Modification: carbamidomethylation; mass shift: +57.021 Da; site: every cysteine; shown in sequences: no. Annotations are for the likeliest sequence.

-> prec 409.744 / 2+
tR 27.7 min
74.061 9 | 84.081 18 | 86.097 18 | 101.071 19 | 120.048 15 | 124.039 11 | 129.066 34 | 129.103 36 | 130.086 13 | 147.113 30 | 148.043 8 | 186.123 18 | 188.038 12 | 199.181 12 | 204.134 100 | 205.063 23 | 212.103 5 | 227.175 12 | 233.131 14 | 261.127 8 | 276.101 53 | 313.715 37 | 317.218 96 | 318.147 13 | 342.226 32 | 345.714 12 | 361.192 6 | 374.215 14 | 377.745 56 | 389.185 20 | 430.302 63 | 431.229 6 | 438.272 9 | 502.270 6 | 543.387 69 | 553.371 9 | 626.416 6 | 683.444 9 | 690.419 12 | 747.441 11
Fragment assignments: 84.08 imm. K-NH3; 86.10 imm. L/I; 101.07 a2; 129.07 b2; 129.10 y1-H2O; 130.09 y1-NH3; 147.11 y1; 186.12 y2-H2O; 199.18 int. II-CO; 204.13 y2; 205.06 int. GM[Oxidation]; 212.10 b3-CH4SO; 227.18 int. II; 233.13 int. M[Oxidation]I-CO; 261.13 int. M[Oxidation]I; 276.10 b3; 313.72 y6-CH4SO++; 317.22 y3; 318.15 int. GM[Oxidation]I; 345.71 y6++; 361.19 a4; 377.75 precursor-CH4SO++; 389.19 b4; 430.30 y4; 431.23 int. GM[Oxidation]II; 438.27 b5-CH4SO; 502.27 b5; 543.39 y5; 683.44 y7-CH4SO; 690.42 y6; 747.44 y7
Peptide: AGM[Oxidation]IILGK
Confidence: firm
Modified residues: oxidation on M3
Elemental formula: C36H67N9O10S
Calculated mass: 817.4732 Da
Share of listed intensity explained: 88%
Bond coverage: 7 of 7
Protein match: Amidase domain-containing protein (SMACR_07005, A0A8S8ZT19)

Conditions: In terms of species, the sample is from Sordaria macrospora. Proteins were cut into peptides with trypsin.